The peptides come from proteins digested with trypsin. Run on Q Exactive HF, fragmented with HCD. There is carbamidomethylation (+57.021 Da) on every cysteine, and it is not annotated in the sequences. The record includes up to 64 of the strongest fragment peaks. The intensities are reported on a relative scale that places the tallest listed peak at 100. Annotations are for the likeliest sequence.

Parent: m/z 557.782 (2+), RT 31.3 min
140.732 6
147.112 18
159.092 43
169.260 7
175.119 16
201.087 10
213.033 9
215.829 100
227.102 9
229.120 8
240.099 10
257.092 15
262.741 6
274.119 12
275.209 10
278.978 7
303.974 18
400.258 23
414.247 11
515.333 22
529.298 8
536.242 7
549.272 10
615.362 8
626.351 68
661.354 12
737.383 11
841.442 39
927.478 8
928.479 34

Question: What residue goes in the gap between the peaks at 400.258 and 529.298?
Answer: Subtraction gives 129.040, which matches the residue mass of glutamate (E) (129.043).

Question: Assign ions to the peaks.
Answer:
y1 +K 147.112
y4 +GPV 400.258
y5 +E 529.298
y6 +P 626.351
y8 +SQ 841.442
y9 +S 928.479
b2 +WS 274.119
y7-NH3 737.383
precursor-NH3 2+ 549.272
internal PE 227.102
immonium W 159.092

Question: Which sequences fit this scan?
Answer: WSSQPEGPVK, 99%

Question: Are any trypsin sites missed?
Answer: There are none.